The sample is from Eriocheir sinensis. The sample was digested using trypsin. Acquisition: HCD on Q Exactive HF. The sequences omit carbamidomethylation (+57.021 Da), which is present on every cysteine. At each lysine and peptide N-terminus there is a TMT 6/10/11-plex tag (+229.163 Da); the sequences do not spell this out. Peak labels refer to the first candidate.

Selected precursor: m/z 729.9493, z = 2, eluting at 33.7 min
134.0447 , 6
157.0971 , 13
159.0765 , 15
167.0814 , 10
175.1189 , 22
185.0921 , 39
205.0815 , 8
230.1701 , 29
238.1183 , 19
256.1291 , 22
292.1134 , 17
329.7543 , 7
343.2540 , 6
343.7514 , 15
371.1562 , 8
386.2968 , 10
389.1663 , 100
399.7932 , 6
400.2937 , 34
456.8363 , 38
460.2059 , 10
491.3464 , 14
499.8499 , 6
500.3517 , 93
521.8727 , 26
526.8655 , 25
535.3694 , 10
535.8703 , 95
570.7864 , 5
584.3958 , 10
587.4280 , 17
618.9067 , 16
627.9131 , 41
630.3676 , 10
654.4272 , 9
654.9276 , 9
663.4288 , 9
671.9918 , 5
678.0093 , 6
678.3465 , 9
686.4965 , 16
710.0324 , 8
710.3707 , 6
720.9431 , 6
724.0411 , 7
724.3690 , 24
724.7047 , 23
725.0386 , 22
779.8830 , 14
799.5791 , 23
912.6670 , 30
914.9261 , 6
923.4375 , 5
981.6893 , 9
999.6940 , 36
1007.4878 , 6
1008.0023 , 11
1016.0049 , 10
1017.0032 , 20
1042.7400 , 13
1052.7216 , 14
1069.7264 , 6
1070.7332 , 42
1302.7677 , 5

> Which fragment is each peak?
| m/z | ion |
|---|---|
| 134.0447 | y1 |
| 205.0815 | y2 |
| 292.1134 | y3 |
| 389.1663 | y4 |
| 460.2059 | y5 |
| 587.4280 | b1 |
| 686.4965 | b2 |
| 799.5791 | b3 |
| 912.6670 | b4 |
| 999.6940 | b5 |
| 500.3517 | b5²⁺ |
| 1070.7332 | b6 |
| 535.8703 | b6²⁺ |
| 584.3958 | b7²⁺ |
| 627.9131 | b8²⁺ |
| 663.4288 | b9²⁺ |
| 371.1562 | y4-H2O |
| 981.6893 | b5-H2O |
| 491.3464 | b5-H2O²⁺ |
| 1052.7216 | b6-H2O |
| 526.8655 | b6-H2O²⁺ |
| 618.9067 | b8-H2O²⁺ |
| 654.4272 | b9-H2O²⁺ |
| 1042.7400 | a6 |
| 720.9431 | precursor-H2O²⁺ |
| 157.0971 | internal PS-CO |
| 159.0765 | internal SA |
| 167.0814 | internal PS-H2O |
| 185.0921 | internal PS |
| 238.1183 | internal SAP-H2O |
| 256.1291 | internal SAP |
| 230.1701 | cleaved tag |
| 654.9276 | b9-H2O²⁺ 13C |

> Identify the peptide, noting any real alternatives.
KVIISAPSAD
ID confidence: 99%

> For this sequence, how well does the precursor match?
The theoretical m/z is 729.9502, which gives an error of -1.3 ppm.

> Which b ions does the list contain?
b1, b2, b3, b4, b5, b6, b7, b8 and b9.

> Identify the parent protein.
Glyceraldehyde-3-phosphate dehydrogenase (D7RF64), residues 115 to 124.